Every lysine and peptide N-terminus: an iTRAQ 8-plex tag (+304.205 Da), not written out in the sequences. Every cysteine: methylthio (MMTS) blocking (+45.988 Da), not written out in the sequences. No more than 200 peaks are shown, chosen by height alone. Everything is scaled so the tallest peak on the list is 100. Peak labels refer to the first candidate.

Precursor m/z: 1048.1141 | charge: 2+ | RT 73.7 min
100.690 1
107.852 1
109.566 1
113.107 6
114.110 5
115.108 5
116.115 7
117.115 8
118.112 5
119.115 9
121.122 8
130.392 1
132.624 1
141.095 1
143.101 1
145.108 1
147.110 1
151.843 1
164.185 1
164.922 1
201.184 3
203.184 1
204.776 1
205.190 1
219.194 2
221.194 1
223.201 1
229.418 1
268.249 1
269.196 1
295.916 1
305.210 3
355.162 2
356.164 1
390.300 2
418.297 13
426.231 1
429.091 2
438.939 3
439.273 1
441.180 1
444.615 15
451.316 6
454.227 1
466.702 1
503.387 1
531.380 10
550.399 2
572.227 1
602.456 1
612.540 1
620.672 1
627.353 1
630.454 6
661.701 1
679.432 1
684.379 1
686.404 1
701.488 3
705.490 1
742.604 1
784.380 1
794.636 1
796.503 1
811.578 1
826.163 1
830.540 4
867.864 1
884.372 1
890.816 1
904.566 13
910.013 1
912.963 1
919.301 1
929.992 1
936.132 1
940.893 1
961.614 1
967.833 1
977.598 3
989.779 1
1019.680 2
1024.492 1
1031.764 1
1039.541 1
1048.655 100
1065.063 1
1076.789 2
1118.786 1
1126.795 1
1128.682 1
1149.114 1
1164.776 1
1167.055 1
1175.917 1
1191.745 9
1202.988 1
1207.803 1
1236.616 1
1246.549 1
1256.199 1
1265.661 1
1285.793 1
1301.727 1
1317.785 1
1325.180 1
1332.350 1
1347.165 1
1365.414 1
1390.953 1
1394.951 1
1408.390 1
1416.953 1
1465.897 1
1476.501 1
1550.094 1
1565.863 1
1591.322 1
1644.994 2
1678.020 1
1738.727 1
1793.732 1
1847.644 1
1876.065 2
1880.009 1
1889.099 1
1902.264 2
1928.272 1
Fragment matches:
ion	m/z
y1	451.316
y2	550.399
y3	679.432
y5	904.566
b1	418.297
b2	531.380
b3	630.454
b4	701.488
b5	830.540
b6	977.598
a1	390.300
a2	503.387
a3	602.456
int. PQE	355.162
int. PQEV	454.227
whole tag	305.210
reporter	113.107
reporter	114.110
reporter	115.108
reporter	116.115
reporter	117.115
reporter	118.112
reporter	119.115
reporter	121.122
int. PQE M+1	356.164
Peptide call: LLVAEFVDPQEVK (0.99)
Mods: only the fixed ones
Monoisotopic mass: 2094.2186 Da
Explained intensity: 39%
Bond coverage: 10 of 12
Measured neutral mass: 2094.214 Da
Stretches of unproven order: V7-D8, P9-Q10

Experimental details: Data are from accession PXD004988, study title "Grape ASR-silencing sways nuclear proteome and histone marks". Sample organism: Vitis vinifera. Nuclei isolated; sequential NaCl, H2SO4 and SDS nuclear protein extraction; trypsin digestion; iTRAQ 8-plex labelling; SCX fractionation into 8 master fractions; nano-LC C18 on LTQ-Orbitrap Velos with CID and HCD data-dependent acquisition. Sample details: strain: 41B embryogenic cell line; material: nuclei of embryogenic suspension cells; medium: half-strength MS medium with glycerol, maltose and naphthoxyacetic acid; extract: NaCl fraction (nucleosolic proteins); itraq mix: wild type (4 channels) and VvMSA-RNAi (4 channels). The protease here was trypsin. The spectra were recorded on LTQ Orbitrap Velos.